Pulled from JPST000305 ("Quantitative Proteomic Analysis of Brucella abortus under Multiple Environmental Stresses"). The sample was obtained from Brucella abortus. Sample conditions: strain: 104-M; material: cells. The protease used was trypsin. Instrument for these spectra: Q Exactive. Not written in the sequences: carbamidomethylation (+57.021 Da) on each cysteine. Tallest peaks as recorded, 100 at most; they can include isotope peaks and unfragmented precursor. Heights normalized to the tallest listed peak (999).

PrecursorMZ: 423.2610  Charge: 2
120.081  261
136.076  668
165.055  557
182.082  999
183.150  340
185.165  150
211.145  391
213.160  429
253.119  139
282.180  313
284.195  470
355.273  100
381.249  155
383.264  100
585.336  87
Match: IVAVPLAY - confident, 99%
Modified residues: none
Theoretical neutral mass: 844.5058 Da
Precursor mass error: +1.9 ppm
Explained intensity: 82%
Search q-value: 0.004
Protein's organism: Brucella abortus
Termini: one end was not made by the enzyme
Assigned peaks: 182.082: y1 | 136.076: imm(Y) | 284.195: b3 | 213.160: b2 | 211.145: PL internal | 183.150: PL-CO internal | 282.180: PLA internal | 381.249: AVPL internal | 185.165: a2 | 253.119: y2 | 355.273: a4 | 383.264: b4